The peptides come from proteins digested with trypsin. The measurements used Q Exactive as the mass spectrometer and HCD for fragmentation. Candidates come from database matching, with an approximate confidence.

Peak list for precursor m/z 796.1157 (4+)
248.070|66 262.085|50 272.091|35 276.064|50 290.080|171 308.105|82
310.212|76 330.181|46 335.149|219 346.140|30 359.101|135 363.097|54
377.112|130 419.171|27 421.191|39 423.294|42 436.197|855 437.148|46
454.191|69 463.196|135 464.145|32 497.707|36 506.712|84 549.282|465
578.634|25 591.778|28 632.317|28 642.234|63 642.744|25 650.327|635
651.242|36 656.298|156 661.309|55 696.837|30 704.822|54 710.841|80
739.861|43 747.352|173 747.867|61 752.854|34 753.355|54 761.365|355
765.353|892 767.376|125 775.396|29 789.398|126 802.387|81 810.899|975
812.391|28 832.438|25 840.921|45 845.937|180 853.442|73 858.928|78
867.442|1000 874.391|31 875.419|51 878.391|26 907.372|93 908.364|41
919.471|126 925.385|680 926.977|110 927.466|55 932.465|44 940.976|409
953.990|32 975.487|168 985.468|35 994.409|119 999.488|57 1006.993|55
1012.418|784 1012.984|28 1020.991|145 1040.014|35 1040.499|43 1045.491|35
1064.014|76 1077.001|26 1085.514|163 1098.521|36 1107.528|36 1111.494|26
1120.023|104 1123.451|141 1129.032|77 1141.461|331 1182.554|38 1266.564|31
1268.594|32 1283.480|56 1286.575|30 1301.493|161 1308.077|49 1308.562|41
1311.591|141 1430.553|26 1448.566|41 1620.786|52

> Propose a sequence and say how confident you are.
TVYC[Carbamidomethyl]NVHK[Carbamyl]HEPLVLFC[Carbamidomethyl]ESC[Carbamidomethyl]DTLTC[Carbamidomethyl]R
Confidence in the match: 0.90

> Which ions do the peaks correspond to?
b14^2	867.442
b13^2	810.899
y6	765.353
y3	436.197
y8	1012.418
y7	925.385
y5	650.327
y4	549.282
b15^2	940.976
b12^2	761.365
y9	1141.461
y2	335.149
y6-H2O	747.352
C[Carbamidomethyl]E internal	290.080
b17^2	1085.514
y10	1301.493
b10^2	656.298
b16^2	1020.991
b10	1311.591
y9-H2O	1123.451
C[Carbamidomethyl]ES-H2O internal	359.101
y7^2	463.196
C[Carbamidomethyl]ES internal	377.112
y8-H2O	994.409
b18-H2O^2	1120.023
y7-H2O	907.372
y8^2	506.712
FC[Carbamidomethyl] internal	308.105
b13-NH3^2	802.387
b14-NH3^2	858.928
b18^2	1129.032
PLV internal	310.212
y7-H2O^2	454.191
SC[Carbamidomethyl] internal	248.070
y10-H2O	1283.480
SC[Carbamidomethyl]D internal	363.097
b12-NH3^2 M+1	753.355
b11^2	704.822
b13	1620.786
C[Carbamidomethyl]D internal	276.064
TC[Carbamidomethyl] internal	262.085
b21-H2O^2	1308.077
FC[Carbamidomethyl]E internal	437.148
b15-NH3^2	932.465
PLVL internal	423.294
b21-NH3^2	1308.562
y11	1448.566
y7-NH3	908.364
LFC[Carbamidomethyl] internal	421.191
b9	1182.554
y8-H2O^2	497.707
y10^2	651.242
b8	1045.491
b12-NH3^2	752.854
SC[Carbamidomethyl]DT internal	464.145
b20^2	1266.564
b7	874.391
y5-H2O	632.317
b9^2	591.778
y3-NH3	419.171
y11-H2O	1430.553
b17-NH3^2	1077.001
b21^3	878.391
y10-NH3^2	642.744
b14^3	578.634

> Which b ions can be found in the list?
b7, b8, b9, b10, b11, b12, b13, b14, b15, b16, b17, b18, b20 and b21.

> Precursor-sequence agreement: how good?
From the calculated m/z, 796.1135, an error of +2.8 ppm follows.